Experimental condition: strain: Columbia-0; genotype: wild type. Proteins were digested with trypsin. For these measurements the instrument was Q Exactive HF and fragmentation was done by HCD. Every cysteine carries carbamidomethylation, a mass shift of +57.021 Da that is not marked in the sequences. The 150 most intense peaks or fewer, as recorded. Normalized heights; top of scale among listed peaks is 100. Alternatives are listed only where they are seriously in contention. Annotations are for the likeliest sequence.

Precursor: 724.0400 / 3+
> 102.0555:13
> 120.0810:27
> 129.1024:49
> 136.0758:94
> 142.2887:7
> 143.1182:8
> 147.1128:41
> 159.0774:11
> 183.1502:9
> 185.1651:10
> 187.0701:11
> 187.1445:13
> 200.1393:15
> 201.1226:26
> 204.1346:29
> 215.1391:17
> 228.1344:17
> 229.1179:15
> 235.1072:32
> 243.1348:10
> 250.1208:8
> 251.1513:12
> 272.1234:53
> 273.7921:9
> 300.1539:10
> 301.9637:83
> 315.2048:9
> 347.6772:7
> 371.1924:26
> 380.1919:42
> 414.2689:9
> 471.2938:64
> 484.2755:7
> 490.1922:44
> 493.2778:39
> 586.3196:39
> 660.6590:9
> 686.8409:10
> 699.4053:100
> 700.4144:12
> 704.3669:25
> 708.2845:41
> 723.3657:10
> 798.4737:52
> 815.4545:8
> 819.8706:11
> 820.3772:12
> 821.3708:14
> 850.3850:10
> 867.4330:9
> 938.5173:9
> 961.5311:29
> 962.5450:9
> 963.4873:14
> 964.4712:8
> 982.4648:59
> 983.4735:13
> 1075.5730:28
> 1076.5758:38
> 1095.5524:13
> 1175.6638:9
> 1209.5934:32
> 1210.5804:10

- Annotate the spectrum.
  - y1 +K, 147.1128
- y2 +G, 204.1346
- y4 +PI, 414.2689
- y5 +G, 471.2938
- y6 +D, 586.3196
- y7 +I, 699.4053
- y8 +V, 798.4737
- y9 +Y, 961.5311
- y10 +N, 1075.5730
- b2 +IH, 251.1513
- b3 +E, 380.1919
- b4 +L, 493.2778
- b7 +PGG, 704.3669
- b8 +Y, 867.4330
- b9 +D, 982.4648
- b10 +I, 1095.5524
- b11 +N, 1209.5934
- b12++ +Y, 686.8409
- y1-H2O, 129.1024
- int. IN-CO, 200.1393
- int. DI-CO, 201.1226
- int. EL-CO, 215.1391
- int. IN, 228.1344
- int. DI, 229.1179
- int. EL, 243.1348
- int. PGGYD, 490.1922
- E immonium, 102.0555
- Y immonium, 136.0758
- y7 isotope, 700.4144
- b9 isotope, 983.4735

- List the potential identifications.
  1. IHELPGGYDINYVIDGPIGK (strong)

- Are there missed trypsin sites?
  No, none.

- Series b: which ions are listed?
  b2, b3, b4, b7, b8, b9, b10, b11 and b12.

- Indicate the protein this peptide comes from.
  Aldose 1-epimerase (T23J7.130, Q9STT3), residues 250 to 269 (shared; other genes: 3).

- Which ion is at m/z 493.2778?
  The signal at m/z 493.2778 is annotated b4: the first 4 residues (IHEL), charge 1+.